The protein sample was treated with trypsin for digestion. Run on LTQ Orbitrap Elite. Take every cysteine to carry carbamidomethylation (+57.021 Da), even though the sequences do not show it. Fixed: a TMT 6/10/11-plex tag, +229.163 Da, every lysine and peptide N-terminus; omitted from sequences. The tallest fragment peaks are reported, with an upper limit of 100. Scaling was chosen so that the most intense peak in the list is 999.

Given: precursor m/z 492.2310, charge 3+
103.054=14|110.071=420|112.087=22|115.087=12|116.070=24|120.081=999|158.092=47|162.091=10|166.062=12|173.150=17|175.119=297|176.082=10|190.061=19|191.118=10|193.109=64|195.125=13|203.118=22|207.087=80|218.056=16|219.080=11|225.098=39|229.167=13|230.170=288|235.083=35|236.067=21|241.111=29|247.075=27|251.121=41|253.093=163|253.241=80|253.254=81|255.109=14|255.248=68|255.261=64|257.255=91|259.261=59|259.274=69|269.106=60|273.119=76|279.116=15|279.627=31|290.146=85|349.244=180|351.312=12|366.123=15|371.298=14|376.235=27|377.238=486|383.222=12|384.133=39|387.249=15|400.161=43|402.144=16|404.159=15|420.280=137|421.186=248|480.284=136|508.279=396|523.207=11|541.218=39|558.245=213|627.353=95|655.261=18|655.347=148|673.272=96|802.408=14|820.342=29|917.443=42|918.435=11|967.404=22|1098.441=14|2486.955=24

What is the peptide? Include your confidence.
- FMFFDHMDR | firm

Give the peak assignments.
110.071 -> imm. H, 112.087 -> imm. R-NH3, 120.081 -> imm. F, 158.092 -> y1-NH3+, 175.119 -> y1+, 219.080 -> internal MD-CO, 225.098 -> internal DH-CO, 230.170 -> intact tag, 241.111 -> internal HM-CO, 247.075 -> internal MD, 251.121 -> internal MF-CO, 253.093 -> internal DH, 269.106 -> internal HM, 273.119 -> y2-NH3+, 279.116 -> internal MF, 279.627 -> y4++, 290.146 -> y2+, 349.244 -> a1+, 377.238 -> b1+, 384.133 -> internal DHM, 400.161 -> internal FDH, 404.159 -> y3-NH3+, 421.186 -> y3+, 480.284 -> a2+, 508.279 -> b2+, 541.218 -> y4-NH3+, 558.245 -> y4+, 627.353 -> a3+, 655.261 -> y5-H2O+, 655.347 -> b3+, 673.272 -> y5+, 802.408 -> b4+, 820.342 -> y6+, 917.443 -> b5+, 967.404 -> y7+, 1098.441 -> y8+